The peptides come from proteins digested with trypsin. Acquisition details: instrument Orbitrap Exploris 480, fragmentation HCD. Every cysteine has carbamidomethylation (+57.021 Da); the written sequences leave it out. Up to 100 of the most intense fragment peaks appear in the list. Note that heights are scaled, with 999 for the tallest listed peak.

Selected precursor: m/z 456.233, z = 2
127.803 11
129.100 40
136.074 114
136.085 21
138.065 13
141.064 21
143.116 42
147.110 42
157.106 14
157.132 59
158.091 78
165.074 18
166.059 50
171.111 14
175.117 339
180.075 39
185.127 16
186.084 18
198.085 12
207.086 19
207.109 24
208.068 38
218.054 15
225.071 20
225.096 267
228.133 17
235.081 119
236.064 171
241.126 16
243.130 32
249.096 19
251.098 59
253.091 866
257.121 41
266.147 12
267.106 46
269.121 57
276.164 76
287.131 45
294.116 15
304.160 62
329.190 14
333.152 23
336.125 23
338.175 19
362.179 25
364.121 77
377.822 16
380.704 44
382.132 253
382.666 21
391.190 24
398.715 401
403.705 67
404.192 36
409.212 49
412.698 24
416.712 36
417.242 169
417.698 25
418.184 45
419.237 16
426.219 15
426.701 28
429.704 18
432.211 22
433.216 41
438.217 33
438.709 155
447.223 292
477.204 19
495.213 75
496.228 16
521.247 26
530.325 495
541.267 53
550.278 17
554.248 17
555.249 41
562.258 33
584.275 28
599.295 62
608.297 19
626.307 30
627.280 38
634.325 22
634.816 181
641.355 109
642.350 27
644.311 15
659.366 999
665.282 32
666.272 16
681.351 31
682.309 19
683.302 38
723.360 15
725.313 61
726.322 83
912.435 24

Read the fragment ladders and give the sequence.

The precursor ion (m/z 456.233, charge 2+) has a neutral mass of 910.451 Da.

y ladder from the C-terminus, baseline water + proton = 19.018:
y1 175.117: +156.099 = R
y2 304.160: +129.043 = E
y3 417.242: +113.082 = L/I
y4 530.325: +113.083 = L/I
y5 659.366: +129.041 = E
What is left from the last y ion to MH+: 252.09 = possibly D + H (order not shown)

For the b series, read from the N-terminus and start from a proton (1.007):
b2 253.091: +252.084 = possibly D + H (order not shown)
b3 382.132: +129.041 = E
b4 495.213: +113.081 = L/I
b5 608.297: +113.084 = L/I
Last b -> MH+ - H2O (whole peptide): 285.15 = possibly E + R, or V + W (order not shown)

So far the sequence reads [gap 252.084]ELLER, with masses in place of the unread parts. Mass does not tell L from I, so L stands for either.

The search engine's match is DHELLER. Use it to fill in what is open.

252.084 = DH (calculated 252.086)
Calculated mass 910.451 Da; observed 910.451 Da.

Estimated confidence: 0.99
Interpreted peaks:
y1-H2O 157.106
y1-NH3 158.091
y1 175.117
a2 225.096
b2-H2O 235.081
internal-EL 243.130
internal-HE-H2O 249.096
b2 253.091
internal-HE 267.106
y2-NH3 287.131
y2 304.160
b3-H2O 364.121
b3 382.132
y6++ 398.715
y3 417.242
precursor-H2O++ 447.223
b4-H2O 477.204
b4 495.213
y4 530.325
b5 608.297
y5-H2O 641.355
y5 659.366